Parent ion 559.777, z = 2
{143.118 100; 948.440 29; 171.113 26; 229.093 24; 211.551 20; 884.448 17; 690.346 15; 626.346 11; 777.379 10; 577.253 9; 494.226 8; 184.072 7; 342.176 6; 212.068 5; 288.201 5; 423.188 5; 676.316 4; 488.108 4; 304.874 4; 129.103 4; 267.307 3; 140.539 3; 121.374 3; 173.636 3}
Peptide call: AVGGGSPVAM(+15.99)EK (confidence 90%)
Modifications: oxidation on M10; Backbone bonds with an ion: 5 of 11; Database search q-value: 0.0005; Source protein: Glutamate-1-semialdehyde 2,1-aminomutase 2 (gsaB, P71084); Observed mass: 1117.539 Da
Fragment ions: 129.103 y1-H2O; 143.118 a2; 171.113 b2; 342.176 b5; 423.188 y3; 494.226 y4; 626.346 y6-CH4SO; 690.346 y6; 777.379 y7; 884.448 y10-CH4SO; 948.440 y10

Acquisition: The sample was taken from Bacillus subtilis subsp. subtilis str. 168. Conditions of this sample: strain: 168. Digested with trypsin. Data acquired on Q Exactive.